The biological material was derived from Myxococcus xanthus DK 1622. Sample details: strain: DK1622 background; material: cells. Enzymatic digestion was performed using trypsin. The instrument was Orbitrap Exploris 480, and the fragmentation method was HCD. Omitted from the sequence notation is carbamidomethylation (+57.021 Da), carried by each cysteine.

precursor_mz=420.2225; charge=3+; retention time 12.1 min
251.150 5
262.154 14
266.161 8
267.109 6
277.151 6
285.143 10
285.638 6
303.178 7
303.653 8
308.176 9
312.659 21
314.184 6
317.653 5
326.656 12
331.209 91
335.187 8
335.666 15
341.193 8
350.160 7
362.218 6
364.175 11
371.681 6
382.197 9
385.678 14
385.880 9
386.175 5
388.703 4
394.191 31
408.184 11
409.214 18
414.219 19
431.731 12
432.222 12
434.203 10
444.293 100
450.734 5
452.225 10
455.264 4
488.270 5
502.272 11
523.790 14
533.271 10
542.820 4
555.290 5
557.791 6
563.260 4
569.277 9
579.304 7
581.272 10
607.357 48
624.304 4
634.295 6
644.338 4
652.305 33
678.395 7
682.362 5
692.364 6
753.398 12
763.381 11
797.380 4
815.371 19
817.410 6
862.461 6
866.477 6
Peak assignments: 266.161 = b2, 314.184 = y3-NH3, 317.653 = b6-H2O²⁺, 326.656 = b6²⁺, 331.209 = y3, 408.184 = b7²⁺, 414.219 = p-H2O³⁺, 444.293 = y4, 452.225 = b4, 563.260 = b5-H2O, 581.272 = b5, 607.357 = y5, 634.295 = b6-H2O, 652.305 = b6, 678.395 = y6, 815.371 = b7
Match: HKADEAYLVGR 0.99
PTMs: none; Formula: C55H87N17O17; Calculated monoisotopic mass: 1257.6466 Da; Mass error: -0.7 ppm; Backbone bonds with an ion: 6 of 10; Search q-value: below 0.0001; Species: Myxococcus xanthus; Observed mass: 1257.646 Da